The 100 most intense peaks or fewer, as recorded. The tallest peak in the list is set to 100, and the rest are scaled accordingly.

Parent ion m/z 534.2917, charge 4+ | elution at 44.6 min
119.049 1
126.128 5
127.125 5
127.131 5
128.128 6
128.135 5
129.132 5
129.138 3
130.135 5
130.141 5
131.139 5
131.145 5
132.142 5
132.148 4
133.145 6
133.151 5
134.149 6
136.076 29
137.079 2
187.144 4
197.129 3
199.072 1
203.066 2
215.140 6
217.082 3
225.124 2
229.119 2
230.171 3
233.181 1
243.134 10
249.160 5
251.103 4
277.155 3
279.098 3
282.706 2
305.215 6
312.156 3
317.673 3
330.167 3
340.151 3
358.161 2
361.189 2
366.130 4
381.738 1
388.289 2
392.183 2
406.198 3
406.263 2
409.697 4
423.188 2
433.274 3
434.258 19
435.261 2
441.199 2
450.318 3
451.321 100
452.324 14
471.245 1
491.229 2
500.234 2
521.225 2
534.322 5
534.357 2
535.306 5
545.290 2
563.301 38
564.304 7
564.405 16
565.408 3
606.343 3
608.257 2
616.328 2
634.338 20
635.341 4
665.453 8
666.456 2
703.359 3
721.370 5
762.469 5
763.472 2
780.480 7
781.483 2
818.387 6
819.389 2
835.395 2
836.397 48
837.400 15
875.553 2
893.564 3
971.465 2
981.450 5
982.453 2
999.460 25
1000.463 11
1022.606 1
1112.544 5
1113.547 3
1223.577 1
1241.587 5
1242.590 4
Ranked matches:
* [+304.2071]-EEASDYLELDTIK[+304.2071] 99%
Mods: a TMTpro tag on the N-terminus and a TMTpro tag on K13; Formula: C82[13C]14H154N16[15N]4O33; Monoisotopic mass: 2133.1338 Da; Error: +1.8 ppm; Share of listed intensity explained: 93%; Protein match: Endoplasmin (Hsp90b1, P08113); Precursor neutral mass: 2133.138 Da; Residues the ladder does not order: none
Matched peaks:
y1	451.32
y2	564.41
y2 2+	282.71
y3	665.45
y4	780.48
y5	893.56
y6	1022.61
b1	434.26
b2	563.30
b3	634.34
b4	721.37
b5	836.40
b6	999.46
b7	1112.54
b8	1241.59
y4-H2O	762.47
y4-H2O 2+	381.74
y5-H2O	875.55
b2-H2O	545.29
b3-H2O	616.33
b4-H2O	703.36
b5-H2O	818.39
b6-H2O	981.45
b8-H2O	1223.58
a1	406.26
a3	606.34
a6	971.47
internal TI-CO	187.14
internal TI-H2O	197.13
internal DT-H2O	199.07
internal SD	203.07
internal TI	215.14
internal DT	217.08
internal LE-H2O	225.12
internal LD	229.12
internal LE	243.13
internal YL-CO	249.16
internal DY-CO	251.10
internal YL	277.16
internal DY	279.10
internal LDT-H2O	312.16
internal LDT	330.17
internal ELD-H2O	340.15
internal ELD	358.16
internal SDY	366.13
internal DYL	392.18
internal YLE	406.20
internal LELD	471.25
internal DYLE	521.23
immonium Y	136.08
cleaved tag	305.22
tag reporter	126.13
tag reporter	127.13
tag reporter	127.13
tag reporter	128.13
tag reporter	128.14
tag reporter	129.13
tag reporter	129.14
tag reporter	130.14
tag reporter	130.14
tag reporter	131.14
tag reporter	131.15
tag reporter	132.14
tag reporter	132.15
tag reporter	133.15
tag reporter	133.15
tag reporter	134.15
immonium Y isotope	137.08
b1 isotope	435.26
y1 isotope	452.32
b2 isotope	564.30
y2 isotope	565.41
b3 isotope	635.34
y3 isotope	666.46
y4-H2O isotope	763.47
y4 isotope	781.48
b5-H2O isotope	819.39
b5 isotope	837.40
b6-H2O isotope	982.45
b6 isotope	1000.46
b7 isotope	1113.55
b8 isotope	1242.59

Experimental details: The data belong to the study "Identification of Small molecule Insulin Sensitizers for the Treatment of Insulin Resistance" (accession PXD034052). The sample was prepared from Mus musculus. Reduction, alkylation, SP3 cleanup, trypsin/Lys-C digestion, TMTpro-16plex labelling, pooling, basic pH reverse-phase fractionation (24 fractions, 12 analysed), stage-tip desalting, LC-MS/MS on Orbitrap Eclipse. Recorded for this sample: multiplex: pooled TMTpro-16plex channels of mixed experimental conditions. The digestion used trypsin. Peptides were fragmented with HCD and the spectra were recorded on Orbitrap Eclipse.